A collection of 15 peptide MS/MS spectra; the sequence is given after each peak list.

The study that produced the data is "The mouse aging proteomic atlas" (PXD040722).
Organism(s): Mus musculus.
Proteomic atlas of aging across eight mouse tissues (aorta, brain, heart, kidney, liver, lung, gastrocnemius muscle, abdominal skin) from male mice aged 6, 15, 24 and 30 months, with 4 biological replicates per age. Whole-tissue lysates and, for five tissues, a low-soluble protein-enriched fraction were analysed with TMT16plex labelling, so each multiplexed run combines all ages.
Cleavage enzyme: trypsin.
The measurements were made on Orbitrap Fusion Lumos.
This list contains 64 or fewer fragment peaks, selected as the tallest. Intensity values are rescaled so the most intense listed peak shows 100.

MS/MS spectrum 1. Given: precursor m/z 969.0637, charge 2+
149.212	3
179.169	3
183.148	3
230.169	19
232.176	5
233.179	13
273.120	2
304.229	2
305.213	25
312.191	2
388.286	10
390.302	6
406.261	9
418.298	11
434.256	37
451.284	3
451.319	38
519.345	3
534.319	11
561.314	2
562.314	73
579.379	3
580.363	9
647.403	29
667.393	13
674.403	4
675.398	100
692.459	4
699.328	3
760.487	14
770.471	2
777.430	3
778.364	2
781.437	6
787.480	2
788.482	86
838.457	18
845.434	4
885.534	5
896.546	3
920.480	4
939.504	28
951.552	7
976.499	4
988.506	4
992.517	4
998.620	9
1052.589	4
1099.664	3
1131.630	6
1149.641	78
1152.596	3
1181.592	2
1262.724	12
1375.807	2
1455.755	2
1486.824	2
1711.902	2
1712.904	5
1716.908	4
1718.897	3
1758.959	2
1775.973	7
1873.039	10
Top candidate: [+304.2071]-EQLLPITGNSEK[+304.2071]
P(correct): 0.99
Runners-up: n/a
Modified residues: a TMTpro tag on the N-terminus and a TMTpro tag on K12
Molecular formula: C73[13C]14H147N17[15N]4O27
Backbone bonds with an ion: 11 of 11
Source protein: Collagen alpha-5(VI) chain (Col6a5, A6H584)
Order not shown by the fragments: none
Marked peaks:
  451.319 y1 +K[+304.2071]
  580.363 y2 +E
  667.393 y3 +S
  781.437 y4 +N
  838.457 y5 +G
  939.504 y6 +T
  1052.589 y7 +I
  1149.641 y8 +P
  1262.724 y9 +L
  1375.807 y10 +L
  434.256 b1 +[+304.2071]-E
  562.314 b2 +Q
  675.398 b3 +L
  788.482 b4 +L
  885.534 b5 +P
  998.620 b6 +I
  1099.664 b7 +T
  1131.630 y8-H2O
  770.471 b4-H2O
  406.261 a1
  534.319 a2
  647.403 a3
  760.487 a4
  273.120 int TGN
  312.191 int PIT
  305.213 intact tag

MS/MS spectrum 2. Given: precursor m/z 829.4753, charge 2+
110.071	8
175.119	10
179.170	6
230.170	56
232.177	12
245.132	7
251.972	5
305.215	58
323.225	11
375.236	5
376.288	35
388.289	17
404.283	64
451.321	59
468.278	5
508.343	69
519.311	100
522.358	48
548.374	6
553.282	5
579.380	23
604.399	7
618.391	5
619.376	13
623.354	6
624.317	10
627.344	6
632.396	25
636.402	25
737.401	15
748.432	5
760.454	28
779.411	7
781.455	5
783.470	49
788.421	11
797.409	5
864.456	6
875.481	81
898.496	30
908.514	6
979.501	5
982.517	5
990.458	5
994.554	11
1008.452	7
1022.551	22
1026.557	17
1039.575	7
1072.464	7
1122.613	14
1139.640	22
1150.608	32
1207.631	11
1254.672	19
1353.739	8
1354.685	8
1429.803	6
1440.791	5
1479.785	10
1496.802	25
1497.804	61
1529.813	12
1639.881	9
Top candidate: [+304.2071]-VDLQDFQGK[+304.2071]
P(correct): 0.99
Runners-up: n/a
Modified residues: a TMTpro tag on the N-terminus and a TMTpro tag on K9
Molecular formula: C62[13C]14H122N14[15N]4O22
Backbone bonds with an ion: 8 of 8
Order not shown by the fragments: none
Marked peaks:
  451.321 y1 +K[+304.2071]
  508.343 y2 +G
  636.402 y3 +Q
  783.470 y4 +F
  898.496 y5 +D
  1026.557 y6 +Q
  1139.640 y7 +L
  1254.672 y8 +D
  404.283 b1 +[+304.2071]-V
  519.311 b2 +D
  632.396 b3 +L
  760.454 b4 +Q
  875.481 b5 +D
  1022.551 b6 +F
  1150.608 b7 +Q
  1207.631 b8 +G
  618.391 y3-H2O
  619.376 y3-NH3
  1122.613 y7-NH3
  376.288 a1
  604.399 a3
  994.554 a6
  305.215 intact tag

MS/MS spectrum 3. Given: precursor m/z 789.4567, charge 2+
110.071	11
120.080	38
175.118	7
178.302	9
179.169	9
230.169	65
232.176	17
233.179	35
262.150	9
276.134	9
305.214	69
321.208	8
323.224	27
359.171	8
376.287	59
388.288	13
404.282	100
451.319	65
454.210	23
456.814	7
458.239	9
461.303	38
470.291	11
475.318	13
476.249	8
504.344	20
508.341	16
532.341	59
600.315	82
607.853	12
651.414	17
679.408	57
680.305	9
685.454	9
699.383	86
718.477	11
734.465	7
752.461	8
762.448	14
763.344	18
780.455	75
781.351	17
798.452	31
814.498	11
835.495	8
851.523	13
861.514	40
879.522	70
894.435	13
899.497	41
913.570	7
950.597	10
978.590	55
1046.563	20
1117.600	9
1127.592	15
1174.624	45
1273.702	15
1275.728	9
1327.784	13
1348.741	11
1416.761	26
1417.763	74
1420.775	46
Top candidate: [+304.2071]-VGAFTVVC[+45.9877]K[+304.2071]
P(correct): 0.90
Runners-up: n/a
Source protein: Aspartate aminotransferase, mitochondrial (Got2, P05202)
Marked peaks:
  451.319 y1 +K[+304.2071]
  600.315 y2 +C[+45.9877]
  699.383 y3 +V
  798.452 y4 +V
  899.497 y5 +T
  1046.563 y6 +F
  1117.600 y7 +A
  1174.624 y8 +G
  404.282 b1 +[+304.2071]-V
  461.303 b2 +G
  532.341 b3 +A
  679.408 b4 +F
  780.455 b5 +T
  879.522 b6 +V
  978.590 b7 +V
  1127.592 b8 +C[+45.9877]
  762.448 b5-H2O
  861.514 b6-H2O
  376.287 a1
  504.344 a3
  651.414 a4
  752.461 a5
  851.523 a6
  950.597 a7
  276.134 int GAF
  120.080 imm F
  305.214 intact tag

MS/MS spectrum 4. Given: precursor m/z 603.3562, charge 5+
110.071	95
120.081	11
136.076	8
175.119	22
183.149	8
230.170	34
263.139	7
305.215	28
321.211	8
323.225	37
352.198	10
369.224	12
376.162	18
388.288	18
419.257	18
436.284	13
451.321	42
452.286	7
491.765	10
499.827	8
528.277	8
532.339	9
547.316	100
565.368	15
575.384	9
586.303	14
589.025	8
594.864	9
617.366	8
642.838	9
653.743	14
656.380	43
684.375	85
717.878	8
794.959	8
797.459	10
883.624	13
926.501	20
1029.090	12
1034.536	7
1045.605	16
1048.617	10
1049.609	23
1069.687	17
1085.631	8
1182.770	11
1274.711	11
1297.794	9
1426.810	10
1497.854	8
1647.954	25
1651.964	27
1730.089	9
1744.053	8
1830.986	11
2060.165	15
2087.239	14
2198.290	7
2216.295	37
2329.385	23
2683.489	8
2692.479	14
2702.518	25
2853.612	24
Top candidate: [+304.2071]-NQHLEEEVK[+304.2071]DLADK[+304.2071]K[+304.2071]
P(correct): 0.99
Runners-up: n/a
Modified residues: a TMTpro tag on the N-terminus, a TMTpro tag on K9, a TMTpro tag on K14 and a TMTpro tag on K15
Molecular formula: C108[13C]28H226N26[15N]8O40
Backbone bonds with an ion: 13 of 14
Source protein: Serine/threonine-protein kinase MRCK alpha (Cdc42bpa, Q3UU96)
Order not shown by the fragments: E7-V8
Marked peaks:
  451.321 y1 +K[+304.2071]
  883.624 y2 +K[+304.2071]
  499.827 y3^2 +D
  1069.687 y4 +A
  1182.770 y5 +L
  1297.794 y6 +D
  1730.089 y7 +K[+304.2071]
  2087.239 y10 +EEV
  2216.295 y11 +E
  2329.385 y12 +L
  419.257 b1 +[+304.2071]-N
  547.316 b2 +Q
  684.375 b3 +H
  797.459 b4 +L
  926.501 b5 +E
  528.277 b6^2 +E
  1830.986 b10
  2198.290 y11-H2O
  656.380 a3
  110.071 imm H
  305.215 intact tag

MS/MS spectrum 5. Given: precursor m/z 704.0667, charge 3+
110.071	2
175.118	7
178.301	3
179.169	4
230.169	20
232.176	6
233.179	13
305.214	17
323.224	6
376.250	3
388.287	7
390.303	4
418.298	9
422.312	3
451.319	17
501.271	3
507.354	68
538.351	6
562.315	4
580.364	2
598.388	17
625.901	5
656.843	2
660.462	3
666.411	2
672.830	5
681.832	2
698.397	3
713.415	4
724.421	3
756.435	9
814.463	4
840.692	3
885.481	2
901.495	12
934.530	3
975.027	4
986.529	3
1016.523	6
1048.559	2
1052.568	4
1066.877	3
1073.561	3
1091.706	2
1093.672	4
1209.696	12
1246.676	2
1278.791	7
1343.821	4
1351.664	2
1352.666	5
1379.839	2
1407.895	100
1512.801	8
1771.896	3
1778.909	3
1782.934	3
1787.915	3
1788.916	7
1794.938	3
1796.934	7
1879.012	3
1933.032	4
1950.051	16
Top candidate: [+304.2071]-LEK[+304.2071]DDSTDFK[+304.2071]
P(correct): 0.99
Runners-up: n/a
Modified residues: a TMTpro tag on the N-terminus, a TMTpro tag on K3 and a TMTpro tag on K10
Molecular formula: C75[13C]21H155N15[15N]6O30
Backbone bonds with an ion: 7 of 9
Source protein: Protein phosphatase 1 regulatory subunit 12A (Ppp1r12a, Q9DBR7)
Order not shown by the fragments: E2-D4
Marked peaks:
  451.319 y1 +K[+304.2071]
  598.388 y2 +F
  713.415 y3 +D
  814.463 y4 +T
  901.495 y5 +S
  1016.523 y6 +D
  418.298 b1 +[+304.2071]-L
  1209.696 b5
  1512.801 b8 +STD
  390.303 a1
  698.397 p-NH3^3
  305.214 intact tag

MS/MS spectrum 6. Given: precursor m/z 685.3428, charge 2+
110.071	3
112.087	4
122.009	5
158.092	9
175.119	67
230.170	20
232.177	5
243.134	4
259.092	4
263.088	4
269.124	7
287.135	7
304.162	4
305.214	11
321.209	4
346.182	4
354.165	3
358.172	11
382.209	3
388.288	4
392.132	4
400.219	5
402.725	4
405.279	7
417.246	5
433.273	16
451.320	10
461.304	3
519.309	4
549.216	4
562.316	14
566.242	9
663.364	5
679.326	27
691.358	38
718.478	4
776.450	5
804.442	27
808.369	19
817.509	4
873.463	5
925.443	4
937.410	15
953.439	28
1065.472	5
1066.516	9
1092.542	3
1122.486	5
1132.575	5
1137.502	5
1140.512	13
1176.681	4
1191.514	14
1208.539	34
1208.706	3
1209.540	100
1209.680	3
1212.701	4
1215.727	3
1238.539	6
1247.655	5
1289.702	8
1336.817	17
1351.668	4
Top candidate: [+304.2071]-QEELC[+45.9877]LER
P(correct): 0.90
Runners-up: n/a
Source protein: Retinol-binding protein 4 (Rbp4, Q00724)
Marked peaks:
  175.119 y1 +R
  304.162 y2 +E
  417.246 y3 +L
  566.242 y4 +C[+45.9877]
  679.326 y5 +L
  808.369 y6 +E
  937.410 y7 +E
  433.273 b1 +[+304.2071]-Q
  562.316 b2 +E
  691.358 b3 +E
  804.442 b4 +L
  953.439 b5 +C[+45.9877]
  1066.516 b6 +L
  158.092 y1-NH3
  287.135 y2-NH3
  400.219 y3-NH3
  549.216 y4-NH3
  405.279 a1
  663.364 a3
  776.450 a4
  925.443 a5
  243.134 int EL
  259.092 int EE
  263.088 int LC[+45.9877]
  392.132 int ELC[+45.9877]
  112.087 imm R-NH3
  305.214 intact tag

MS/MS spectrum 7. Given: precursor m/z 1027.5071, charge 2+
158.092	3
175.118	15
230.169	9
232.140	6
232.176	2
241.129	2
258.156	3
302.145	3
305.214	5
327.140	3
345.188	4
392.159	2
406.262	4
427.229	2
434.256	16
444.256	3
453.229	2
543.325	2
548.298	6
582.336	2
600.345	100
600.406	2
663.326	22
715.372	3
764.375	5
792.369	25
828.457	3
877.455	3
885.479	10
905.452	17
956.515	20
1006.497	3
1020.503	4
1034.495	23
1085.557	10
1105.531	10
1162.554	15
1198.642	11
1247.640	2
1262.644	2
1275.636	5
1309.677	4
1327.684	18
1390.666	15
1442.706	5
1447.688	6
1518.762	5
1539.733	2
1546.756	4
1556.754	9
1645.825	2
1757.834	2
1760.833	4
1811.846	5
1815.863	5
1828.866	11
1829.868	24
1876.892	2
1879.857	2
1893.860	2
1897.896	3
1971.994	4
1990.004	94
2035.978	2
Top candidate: [+304.2071]-ENDEIEAGIDGVVSM[+15.9949]R
P(correct): 0.99
Runners-up: n/a
Modified residues: a TMTpro tag on the N-terminus and oxidation on M15
Molecular formula: C78[13C]7H141N21[15N]2O33S
Backbone bonds with an ion: 14 of 15
Source protein: Oxaloacetate tautomerase FAHD1, mitochondrial (Fahd1, Q8R0F8)
Order not shown by the fragments: S14-M15
Marked peaks:
  175.118 y1 +R
  1262.644 y12
  434.256 b1 +[+304.2071]-E
  548.298 b2 +N
  663.326 b3 +D
  792.369 b4 +E
  905.452 b5 +I
  1034.495 b6 +E
  1105.531 b7 +A
  1162.554 b8 +G
  1275.636 b9 +I
  1390.666 b10 +D
  1447.688 b11 +G
  1546.756 b12 +V
  1645.825 b13 +V
  158.092 y1-NH3
  258.156 y2-CH4SO
  345.188 y3-CH4SO
  392.159 y3-NH3
  444.256 y4-CH4SO
  543.325 y5-CH4SO
  600.345 y6-CH4SO
  715.372 y7-CH4SO
  828.457 y8-CH4SO
  885.479 y9-CH4SO
  956.515 y10-CH4SO
  1085.557 y11-CH4SO
  1198.642 y12-CH4SO
  1327.684 y13-CH4SO
  1442.706 y14-CH4SO
  1556.754 y15-CH4SO
  406.262 a1
  764.375 a4
  877.455 a5
  1006.497 a6
  1247.640 a9
  1518.762 a12
  305.214 intact tag

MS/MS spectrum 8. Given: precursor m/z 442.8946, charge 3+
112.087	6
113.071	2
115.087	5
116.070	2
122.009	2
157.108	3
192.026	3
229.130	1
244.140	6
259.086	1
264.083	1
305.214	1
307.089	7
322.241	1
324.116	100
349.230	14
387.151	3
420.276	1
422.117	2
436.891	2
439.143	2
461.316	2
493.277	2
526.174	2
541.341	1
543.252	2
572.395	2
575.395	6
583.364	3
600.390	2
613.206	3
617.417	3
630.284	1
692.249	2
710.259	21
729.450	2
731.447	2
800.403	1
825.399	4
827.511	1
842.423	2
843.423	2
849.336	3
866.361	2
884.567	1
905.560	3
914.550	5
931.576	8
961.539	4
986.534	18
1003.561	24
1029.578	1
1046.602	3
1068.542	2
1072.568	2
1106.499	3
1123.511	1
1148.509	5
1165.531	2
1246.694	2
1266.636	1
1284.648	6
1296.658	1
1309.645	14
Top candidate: [+304.2071]-RRPSSDC[+45.9877]R
P(correct): 0.90
Runners-up: n/a
Source protein: Sushi domain-containing protein 2 (Susd2, Q9DBX3)
Marked peaks:
  324.116 y2 +C[+45.9877]R
  439.143 y3 +D
  526.174 y4 +S
  613.206 y5 +S
  710.259 y6 +P
  866.361 y7 +R
  461.316 b1 +[+304.2071]-R
  617.417 b2 +R
  1003.561 b6
  157.108 y1-H2O
  307.089 y2-NH3
  422.117 y3-NH3
  692.249 y6-H2O
  849.336 y7-NH3
  600.390 b2-NH3
  986.534 b6-NH3
  493.277 b6-H2O^2
  436.891 p-H2O^3
  387.151 int PSSD
  112.087 imm R-NH3
  305.214 intact tag

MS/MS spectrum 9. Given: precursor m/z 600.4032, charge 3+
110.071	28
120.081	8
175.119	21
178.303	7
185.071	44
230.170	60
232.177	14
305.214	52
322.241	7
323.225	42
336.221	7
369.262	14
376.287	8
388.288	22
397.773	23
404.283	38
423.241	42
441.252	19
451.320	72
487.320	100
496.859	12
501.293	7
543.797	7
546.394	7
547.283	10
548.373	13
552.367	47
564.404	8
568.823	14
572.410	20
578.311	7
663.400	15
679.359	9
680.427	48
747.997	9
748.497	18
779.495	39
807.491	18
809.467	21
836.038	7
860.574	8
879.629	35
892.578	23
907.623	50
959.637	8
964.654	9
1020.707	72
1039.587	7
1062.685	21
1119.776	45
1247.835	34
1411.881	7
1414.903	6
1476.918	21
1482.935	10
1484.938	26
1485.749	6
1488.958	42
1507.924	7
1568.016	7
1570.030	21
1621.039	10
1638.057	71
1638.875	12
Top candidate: [+304.2071]-K[+304.2071]GILQSLK[+304.2071]
P(correct): 0.99
Runners-up: n/a
Modified residues: a TMTpro tag on the N-terminus, a TMTpro tag on K1 and a TMTpro tag on K8
Molecular formula: C64[13C]21H150N14[15N]6O20
Backbone bonds with an ion: 6 of 7
Source protein: Cytosolic carboxypeptidase 1 (Agtpbp1, Q641K1)
Order not shown by the fragments: Q5-S6
Marked peaks:
  451.320 y1 +K[+304.2071]
  564.404 y2 +L
  779.495 y4 +QS
  892.578 y5 +L
  1062.685 y7 +GI
  369.262 b1^2 +[+304.2071]-K[+304.2071]
  397.773 b2^2 +G
  907.623 b3 +I
  1020.707 b4 +L
  546.394 y2-H2O
  879.629 a3
  305.214 intact tag

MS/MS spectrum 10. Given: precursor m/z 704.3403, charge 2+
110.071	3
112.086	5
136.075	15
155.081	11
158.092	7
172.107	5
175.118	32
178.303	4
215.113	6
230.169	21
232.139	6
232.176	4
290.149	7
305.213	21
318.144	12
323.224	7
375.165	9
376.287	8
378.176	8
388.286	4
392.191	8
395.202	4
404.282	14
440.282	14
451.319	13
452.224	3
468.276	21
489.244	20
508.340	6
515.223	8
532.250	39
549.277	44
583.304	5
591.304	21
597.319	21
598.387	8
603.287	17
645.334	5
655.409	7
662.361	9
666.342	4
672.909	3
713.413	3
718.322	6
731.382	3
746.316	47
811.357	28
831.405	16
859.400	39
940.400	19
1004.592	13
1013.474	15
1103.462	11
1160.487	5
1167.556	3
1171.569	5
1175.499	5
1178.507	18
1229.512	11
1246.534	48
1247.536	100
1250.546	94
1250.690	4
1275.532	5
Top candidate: [+304.2071]-YEC[+45.9877]LPGYGR
P(correct): 0.90
Runners-up: n/a
Marked peaks:
  175.118 y1 +R
  232.139 y2 +G
  395.202 y3 +Y
  452.224 y4 +G
  549.277 y5 +P
  662.361 y6 +L
  811.357 y7 +C[+45.9877]
  940.400 y8 +E
  468.276 b1 +[+304.2071]-Y
  597.319 b2 +E
  746.316 b3 +C[+45.9877]
  859.400 b4 +L
  1013.474 b6 +PG
  158.092 y1-NH3
  215.113 y2-NH3
  378.176 y3-NH3
  532.250 y5-NH3
  645.334 y6-NH3
  440.282 a1
  718.322 a3
  831.405 a4
  318.144 int PGY
  375.165 int PGYG
  112.086 imm R-NH3
  136.075 imm Y
  305.213 intact tag

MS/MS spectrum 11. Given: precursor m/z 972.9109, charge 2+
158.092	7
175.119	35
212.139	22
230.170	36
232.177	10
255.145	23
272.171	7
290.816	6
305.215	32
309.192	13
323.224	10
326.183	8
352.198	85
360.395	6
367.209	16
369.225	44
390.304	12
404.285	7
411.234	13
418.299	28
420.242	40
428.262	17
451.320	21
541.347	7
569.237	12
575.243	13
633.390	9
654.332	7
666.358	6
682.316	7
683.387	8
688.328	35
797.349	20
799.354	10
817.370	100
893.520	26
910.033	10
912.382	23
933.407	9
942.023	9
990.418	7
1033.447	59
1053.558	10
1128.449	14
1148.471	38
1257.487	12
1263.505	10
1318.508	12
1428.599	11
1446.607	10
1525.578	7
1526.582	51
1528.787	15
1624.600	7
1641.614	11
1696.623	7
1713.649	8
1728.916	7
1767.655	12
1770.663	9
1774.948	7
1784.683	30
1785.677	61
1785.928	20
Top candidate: [+304.2071]-DC[+45.9877]LDDTDEIGC[+45.9877]PPR
P(correct): 0.90
Runners-up: n/a
Source protein: Low-density lipoprotein receptor-related protein 2 (Lrp2, A2ARV4)
Marked peaks:
  175.119 y1 +R
  272.171 y2 +P
  369.225 y3 +P
  575.243 y5 +GC[+45.9877]
  688.328 y6 +I
  817.370 y7 +E
  1033.447 y9 +TD
  1148.471 y10 +D
  1263.505 y11 +D
  1525.578 y13 +C[+45.9877]L
  420.242 b1 +[+304.2071]-D
  569.237 b2 +C[+45.9877]
  682.316 b3 +L
  797.349 b4 +D
  912.382 b5 +D
  1128.449 b7 +TD
  1257.487 b8 +E
  158.092 y1-NH3
  255.145 y2-NH3
  352.198 y3-NH3
  799.354 y7-H2O
  654.332 a3
  305.215 intact tag

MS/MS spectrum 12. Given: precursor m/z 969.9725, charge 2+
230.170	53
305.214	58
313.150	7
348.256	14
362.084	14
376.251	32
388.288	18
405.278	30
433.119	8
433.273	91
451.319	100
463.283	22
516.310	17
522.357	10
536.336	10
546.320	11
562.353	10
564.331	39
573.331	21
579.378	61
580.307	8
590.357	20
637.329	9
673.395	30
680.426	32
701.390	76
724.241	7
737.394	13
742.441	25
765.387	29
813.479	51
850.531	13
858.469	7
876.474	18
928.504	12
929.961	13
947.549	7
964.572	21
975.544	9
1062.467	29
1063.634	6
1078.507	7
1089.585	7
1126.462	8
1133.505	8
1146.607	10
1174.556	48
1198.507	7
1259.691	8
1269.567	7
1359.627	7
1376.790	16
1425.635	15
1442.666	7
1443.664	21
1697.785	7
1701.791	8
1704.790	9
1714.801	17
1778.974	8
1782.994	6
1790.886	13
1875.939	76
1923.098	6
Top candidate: [+304.2071]-QM[+15.9949]GQPC[+45.9877]DAYQK[+304.2071]
P(correct): 0.90
Runners-up: n/a
Source protein: Desmoplakin (Dsp, E9Q557)
Marked peaks:
  451.319 y1 +K[+304.2071]
  579.378 y2 +Q
  742.441 y3 +Y
  813.479 y4 +A
  928.504 y5 +D
  1174.556 y7 +PC[+45.9877]
  1359.627 y9 +GQ
  433.273 b1 +[+304.2071]-Q
  580.307 b2 +M[+15.9949]
  637.329 b3 +G
  765.387 b4 +Q
  1126.462 b7 +PC[+45.9877]D
  562.353 y2-NH3
  1442.666 y10-CH4SO
  516.310 b2-CH4SO
  573.331 b3-CH4SO
  701.390 b4-CH4SO
  1062.467 b7-CH4SO
  1133.505 b8-CH4SO
  405.278 a1
  737.394 a4
  362.084 int PC[+45.9877]D
  433.119 int PC[+45.9877]DA
  724.241 int PC[+45.9877]DAYQ
  305.214 intact tag

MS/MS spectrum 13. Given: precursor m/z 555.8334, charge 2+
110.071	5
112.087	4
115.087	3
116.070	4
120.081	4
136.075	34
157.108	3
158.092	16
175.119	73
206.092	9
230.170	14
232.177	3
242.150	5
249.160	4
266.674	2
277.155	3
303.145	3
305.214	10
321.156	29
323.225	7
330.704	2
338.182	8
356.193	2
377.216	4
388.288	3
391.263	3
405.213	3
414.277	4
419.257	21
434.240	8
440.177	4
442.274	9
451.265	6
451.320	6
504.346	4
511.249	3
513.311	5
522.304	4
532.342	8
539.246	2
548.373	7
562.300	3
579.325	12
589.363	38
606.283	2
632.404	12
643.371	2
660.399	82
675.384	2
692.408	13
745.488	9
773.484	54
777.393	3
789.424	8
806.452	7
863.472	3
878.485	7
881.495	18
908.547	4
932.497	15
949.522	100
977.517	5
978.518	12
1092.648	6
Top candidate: [+304.2071]-NLGALYR
P(correct): 0.99
Runners-up: n/a
Modified residues: a TMTpro tag on the N-terminus
Molecular formula: C44[13C]7H84N12[15N]2O13
Backbone bonds with an ion: 6 of 6
Order not shown by the fragments: none
Marked peaks:
  175.119 y1 +R
  338.182 y2 +Y
  451.265 y3 +L
  522.304 y4 +A
  579.325 y5 +G
  692.408 y6 +L
  419.257 b1 +[+304.2071]-N
  532.342 b2 +L
  589.363 b3 +G
  660.399 b4 +A
  773.484 b5 +L
  157.108 y1-H2O
  158.092 y1-NH3
  321.156 y2-NH3
  434.240 y3-NH3
  562.300 y5-NH3
  675.384 y6-NH3
  643.371 b4-NH3
  391.263 a1
  504.346 a2
  632.404 a4
  745.488 a5
  242.150 int LGA
  249.160 int LY-CO
  277.155 int LY
  405.213 int GALY
  112.087 imm R-NH3
  136.075 imm Y
  305.214 intact tag

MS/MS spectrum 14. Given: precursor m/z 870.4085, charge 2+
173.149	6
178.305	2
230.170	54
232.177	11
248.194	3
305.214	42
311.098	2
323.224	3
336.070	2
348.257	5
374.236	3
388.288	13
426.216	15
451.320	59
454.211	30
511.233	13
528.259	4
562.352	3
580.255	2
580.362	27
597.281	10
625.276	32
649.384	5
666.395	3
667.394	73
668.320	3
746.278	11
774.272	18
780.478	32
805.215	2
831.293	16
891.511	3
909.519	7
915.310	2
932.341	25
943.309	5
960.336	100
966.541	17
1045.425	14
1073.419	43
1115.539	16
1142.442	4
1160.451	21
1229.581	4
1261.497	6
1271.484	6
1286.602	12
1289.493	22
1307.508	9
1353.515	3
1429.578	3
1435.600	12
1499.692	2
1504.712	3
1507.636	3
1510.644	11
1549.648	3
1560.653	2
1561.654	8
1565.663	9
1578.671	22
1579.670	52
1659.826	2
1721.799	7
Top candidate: [+304.2071]-C[+45.9877]GNC[+45.9877]GEISEK[+304.2071]
P(correct): 0.90
Runners-up: n/a
Source protein: CXXC motif containing zinc binding protein (Czib, Q8BHG2)
Marked peaks:
  451.320 y1 +K[+304.2071]
  580.362 y2 +E
  667.394 y3 +S
  780.478 y4 +I
  909.519 y5 +E
  966.541 y6 +G
  1115.539 y7 +C[+45.9877]
  1229.581 y8 +N
  1286.602 y9 +G
  454.211 b1 +[+304.2071]-C[+45.9877]
  511.233 b2 +G
  625.276 b3 +N
  774.272 b4 +C[+45.9877]
  831.293 b5 +G
  960.336 b6 +E
  1073.419 b7 +I
  1160.451 b8 +S
  1289.493 b9 +E
  562.352 y2-H2O
  649.384 y3-H2O
  891.511 y5-H2O
  943.309 b6-NH3
  1142.442 b8-H2O
  1271.484 b9-H2O
  426.216 a1
  597.281 a3
  746.278 a4
  932.341 a6
  1045.425 a7
  1261.497 a9
  336.070 int C[+45.9877]GE
  305.214 intact tag

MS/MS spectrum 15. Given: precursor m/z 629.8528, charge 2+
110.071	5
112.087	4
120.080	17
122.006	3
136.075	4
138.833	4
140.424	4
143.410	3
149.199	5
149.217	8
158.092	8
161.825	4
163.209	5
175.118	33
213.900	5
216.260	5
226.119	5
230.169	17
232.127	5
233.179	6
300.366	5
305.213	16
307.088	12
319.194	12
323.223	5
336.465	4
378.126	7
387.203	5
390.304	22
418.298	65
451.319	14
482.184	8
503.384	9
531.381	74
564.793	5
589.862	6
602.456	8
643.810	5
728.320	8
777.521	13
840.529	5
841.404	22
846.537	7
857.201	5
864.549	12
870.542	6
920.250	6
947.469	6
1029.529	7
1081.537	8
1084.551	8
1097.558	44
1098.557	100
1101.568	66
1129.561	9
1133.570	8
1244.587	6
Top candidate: [+304.2071]-IIVFSAC[+45.9877]R
P(correct): 0.90
Runners-up: n/a
Source protein: Rho GTPase-activating protein 1 (Arhgap1, Q5FWK3)
Marked peaks:
  175.118 y1 +R
  482.184 y4 +SAC[+45.9877]
  728.320 y6 +VF
  841.404 y7 +I
  418.298 b1 +[+304.2071]-I
  531.381 b2 +I
  777.521 b4 +VF
  864.549 b5 +S
  158.092 y1-NH3
  307.088 y2-NH3
  378.126 y3-NH3
  846.537 b5-H2O
  390.304 a1
  503.384 a2
  602.456 a3
  112.087 imm R-NH3
  120.080 imm F
  305.213 intact tag